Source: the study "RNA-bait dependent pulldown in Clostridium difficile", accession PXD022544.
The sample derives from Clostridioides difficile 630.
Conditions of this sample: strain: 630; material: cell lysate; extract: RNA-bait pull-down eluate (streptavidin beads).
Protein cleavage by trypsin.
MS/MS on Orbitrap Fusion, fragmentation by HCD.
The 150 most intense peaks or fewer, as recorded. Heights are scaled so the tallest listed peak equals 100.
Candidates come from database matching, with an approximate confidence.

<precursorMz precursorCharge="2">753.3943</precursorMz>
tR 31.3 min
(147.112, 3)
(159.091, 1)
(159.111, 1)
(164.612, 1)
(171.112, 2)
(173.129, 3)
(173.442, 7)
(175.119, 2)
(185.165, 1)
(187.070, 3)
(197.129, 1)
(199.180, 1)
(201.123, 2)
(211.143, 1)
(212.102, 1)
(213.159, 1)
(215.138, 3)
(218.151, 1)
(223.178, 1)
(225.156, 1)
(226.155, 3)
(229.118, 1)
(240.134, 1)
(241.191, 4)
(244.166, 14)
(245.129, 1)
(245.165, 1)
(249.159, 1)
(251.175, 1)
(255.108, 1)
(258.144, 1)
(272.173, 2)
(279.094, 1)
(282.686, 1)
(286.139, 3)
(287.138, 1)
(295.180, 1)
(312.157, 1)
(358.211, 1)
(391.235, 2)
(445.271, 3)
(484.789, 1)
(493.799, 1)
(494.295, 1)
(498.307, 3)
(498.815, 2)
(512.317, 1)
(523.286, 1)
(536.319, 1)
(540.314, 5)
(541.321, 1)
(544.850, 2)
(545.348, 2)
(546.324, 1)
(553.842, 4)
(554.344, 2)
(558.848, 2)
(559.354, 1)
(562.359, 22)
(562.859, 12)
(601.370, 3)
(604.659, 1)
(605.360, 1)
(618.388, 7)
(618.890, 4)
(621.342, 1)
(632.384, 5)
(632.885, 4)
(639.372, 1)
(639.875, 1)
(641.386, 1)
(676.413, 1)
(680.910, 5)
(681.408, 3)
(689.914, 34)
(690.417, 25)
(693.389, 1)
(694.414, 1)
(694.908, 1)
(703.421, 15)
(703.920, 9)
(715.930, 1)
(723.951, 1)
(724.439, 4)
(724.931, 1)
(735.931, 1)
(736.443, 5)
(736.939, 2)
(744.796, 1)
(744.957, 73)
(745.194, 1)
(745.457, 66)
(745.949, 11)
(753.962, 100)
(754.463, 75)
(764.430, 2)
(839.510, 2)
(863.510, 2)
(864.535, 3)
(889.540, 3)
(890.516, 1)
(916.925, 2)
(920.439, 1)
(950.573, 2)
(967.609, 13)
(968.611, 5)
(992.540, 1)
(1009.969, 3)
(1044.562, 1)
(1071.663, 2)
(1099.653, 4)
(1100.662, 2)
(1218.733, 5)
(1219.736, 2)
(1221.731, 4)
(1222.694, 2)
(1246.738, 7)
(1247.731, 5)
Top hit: GEVIDEVAFTGGLAK
Chance of being right: 90%
Molecular formula: C67H108N16O23
Theoretical neutral mass: 1504.7773 Da
Precursor error: -2.2 ppm
Bond coverage: 10 of 14
Species: Clostridioides difficile
Observed mass: 1504.774 Da
Fragment annotation: 147.112 y1, 187.070 b2, 201.123 y2-17, 218.151 y2, 258.144 a3, 286.139 b3, 445.271 y5, 546.324 y6, 693.389 y7, 764.430 y8, 863.510 y9, 992.540 y10